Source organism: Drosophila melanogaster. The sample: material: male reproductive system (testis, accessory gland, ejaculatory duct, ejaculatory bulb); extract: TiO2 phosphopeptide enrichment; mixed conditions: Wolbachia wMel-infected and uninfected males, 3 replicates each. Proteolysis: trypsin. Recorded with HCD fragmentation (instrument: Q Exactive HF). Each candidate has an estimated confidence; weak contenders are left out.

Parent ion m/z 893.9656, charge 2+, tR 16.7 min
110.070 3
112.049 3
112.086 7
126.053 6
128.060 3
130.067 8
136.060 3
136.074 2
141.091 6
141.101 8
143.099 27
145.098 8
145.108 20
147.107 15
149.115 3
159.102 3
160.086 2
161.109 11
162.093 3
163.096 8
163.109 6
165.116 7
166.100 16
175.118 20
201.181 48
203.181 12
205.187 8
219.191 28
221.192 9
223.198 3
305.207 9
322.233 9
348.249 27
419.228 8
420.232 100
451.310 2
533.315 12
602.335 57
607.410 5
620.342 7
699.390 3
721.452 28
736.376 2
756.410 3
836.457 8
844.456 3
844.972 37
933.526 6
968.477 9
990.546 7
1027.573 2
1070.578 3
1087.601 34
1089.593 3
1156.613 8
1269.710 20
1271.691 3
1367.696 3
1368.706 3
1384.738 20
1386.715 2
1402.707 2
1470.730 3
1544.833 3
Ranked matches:
#1 (+304.21)-DIS(+79.97)PGPDNK(+304.21)R: confident, 99%
PTMs: an iTRAQ 8-plex tag on the N-terminus, phosphorylation on S3 and an iTRAQ 8-plex tag on K9 | Theoretical neutral mass: 1785.9236 Da | Share of listed intensity explained: 48% | Organism: Drosophila melanogaster | Precursor neutral mass: 1785.917 Da | Residues whose order the peaks leave open: P6-D7
Fragment annotation: 420.232 (b1); 602.335 (b3-H3PO4); 844.972 (precursor-H3PO4^2+); 1087.601 (y7); 721.452 (y3); 1269.710 (y9-H3PO4); 175.118 (y1); 533.315 (b2); 305.207 (tag ion); 968.477 (b7-H3PO4); 1156.613 (y8-H3PO4); 112.086 (R-NH3 immonium); 990.546 (y6); 933.526 (y5); 607.410 (y2); 1070.578 (y7-NH3); 699.390 (b4-H3PO4); 756.410 (b5-H3PO4)